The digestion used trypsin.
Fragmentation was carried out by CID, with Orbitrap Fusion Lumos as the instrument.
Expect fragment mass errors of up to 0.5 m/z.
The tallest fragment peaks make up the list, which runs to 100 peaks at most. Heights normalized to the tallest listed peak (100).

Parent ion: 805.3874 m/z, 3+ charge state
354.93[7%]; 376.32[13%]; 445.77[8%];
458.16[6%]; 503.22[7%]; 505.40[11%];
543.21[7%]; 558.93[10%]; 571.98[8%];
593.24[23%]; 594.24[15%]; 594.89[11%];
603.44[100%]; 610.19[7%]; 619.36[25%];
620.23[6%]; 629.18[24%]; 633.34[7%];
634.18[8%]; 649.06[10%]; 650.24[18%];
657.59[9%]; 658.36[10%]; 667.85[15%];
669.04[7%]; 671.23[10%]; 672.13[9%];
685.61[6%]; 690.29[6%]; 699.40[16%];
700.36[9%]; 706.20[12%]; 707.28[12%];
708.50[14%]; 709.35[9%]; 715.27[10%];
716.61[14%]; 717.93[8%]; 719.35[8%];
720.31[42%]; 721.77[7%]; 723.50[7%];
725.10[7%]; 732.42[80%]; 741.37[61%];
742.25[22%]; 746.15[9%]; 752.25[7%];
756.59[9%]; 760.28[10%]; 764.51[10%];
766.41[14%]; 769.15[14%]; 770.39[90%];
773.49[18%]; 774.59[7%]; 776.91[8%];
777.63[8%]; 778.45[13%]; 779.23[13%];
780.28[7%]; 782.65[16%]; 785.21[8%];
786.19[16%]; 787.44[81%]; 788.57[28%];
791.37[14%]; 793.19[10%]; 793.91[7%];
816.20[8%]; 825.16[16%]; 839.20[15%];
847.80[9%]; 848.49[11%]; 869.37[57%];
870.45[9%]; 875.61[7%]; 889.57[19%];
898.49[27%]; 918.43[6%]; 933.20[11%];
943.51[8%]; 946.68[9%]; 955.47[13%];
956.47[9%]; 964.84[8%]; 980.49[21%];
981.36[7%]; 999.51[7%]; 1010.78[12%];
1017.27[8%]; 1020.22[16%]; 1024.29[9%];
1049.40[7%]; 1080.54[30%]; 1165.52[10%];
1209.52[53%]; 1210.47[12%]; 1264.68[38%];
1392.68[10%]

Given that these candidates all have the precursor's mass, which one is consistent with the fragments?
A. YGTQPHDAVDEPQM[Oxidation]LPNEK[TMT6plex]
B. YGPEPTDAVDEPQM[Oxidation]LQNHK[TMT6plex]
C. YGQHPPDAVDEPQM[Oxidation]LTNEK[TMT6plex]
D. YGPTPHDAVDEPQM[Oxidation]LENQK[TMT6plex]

Selected: C, YGQHPPDAVDEPQM[Oxidation]LTNEK[TMT6plex].

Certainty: 99%
Matched peaks: y1 (376.32) | y2 (505.40) | y3 (619.36) | y4 (720.31) | y6 (980.49) | y8^2 (603.44) | y9^2 (667.85) | y17^3 (732.42) | b10 (1080.54) | b11 (1209.52) | b13^2 (717.93) | b14^2 (791.37) | b15^2 (847.80) | b16^2 (898.49) | b17^2 (955.47) | b18^2 (1020.22) | b16-18^2 (889.57) | y3+i (620.23) | y6+i (981.36) | b11+i (1210.47)